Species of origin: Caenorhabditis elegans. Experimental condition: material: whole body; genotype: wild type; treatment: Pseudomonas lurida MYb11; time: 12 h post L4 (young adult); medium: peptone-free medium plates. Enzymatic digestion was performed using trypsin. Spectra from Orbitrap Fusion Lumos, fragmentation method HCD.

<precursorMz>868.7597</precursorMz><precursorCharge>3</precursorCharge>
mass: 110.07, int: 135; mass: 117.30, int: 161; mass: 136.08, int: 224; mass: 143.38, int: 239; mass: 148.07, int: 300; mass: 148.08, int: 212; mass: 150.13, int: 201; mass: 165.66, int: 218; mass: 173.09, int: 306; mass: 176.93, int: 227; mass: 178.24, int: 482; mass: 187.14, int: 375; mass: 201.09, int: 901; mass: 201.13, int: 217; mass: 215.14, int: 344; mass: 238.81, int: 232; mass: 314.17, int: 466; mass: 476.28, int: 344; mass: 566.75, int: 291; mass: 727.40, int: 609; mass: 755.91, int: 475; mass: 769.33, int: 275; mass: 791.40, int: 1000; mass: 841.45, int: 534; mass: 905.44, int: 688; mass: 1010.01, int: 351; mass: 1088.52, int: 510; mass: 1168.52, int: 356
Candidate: AELSADPFAHEFGITINPAM[Oxidation]TEVK
Match confidence: 0.90
Other contenders: none close
Modified residues: oxidation on M20; Formula: C116H178N28O38S; Calculated mass: 2603.2578 Da; Intensity explained: 47%; Source protein: Protein argonaute-1 (alg-2, O16720); Location: 434-457; Protein's organism: Caenorhabditis elegans
Peak labels:
mass: 110.07, int: 135, id: imm(H); mass: 117.30, int: 161, id: unassigned; mass: 136.08, int: 224, id: unassigned; mass: 143.38, int: 239, id: unassigned; mass: 148.07, int: 300, id: unassigned; mass: 148.08, int: 212, id: unassigned; mass: 150.13, int: 201, id: unassigned; mass: 165.66, int: 218, id: unassigned; mass: 173.09, int: 306, id: a2; mass: 176.93, int: 227, id: unassigned; mass: 178.24, int: 482, id: unassigned; mass: 187.14, int: 375, id: unassigned; mass: 201.09, int: 901, id: b2; mass: 201.13, int: 217, id: unassigned; mass: 215.14, int: 344, id: unassigned; mass: 238.81, int: 232, id: unassigned; mass: 314.17, int: 466, id: b3; mass: 476.28, int: 344, id: y4; mass: 566.75, int: 291, id: unassigned; mass: 727.40, int: 609, id: y7-CH4SO; mass: 755.91, int: 475, id: unassigned; mass: 769.33, int: 275, id: unassigned; mass: 791.40, int: 1000, id: y7; mass: 841.45, int: 534, id: y8-CH4SO; mass: 905.44, int: 688, id: y8; mass: 1010.01, int: 351, id: unassigned; mass: 1088.52, int: 510, id: unassigned; mass: 1168.52, int: 356, id: unassigned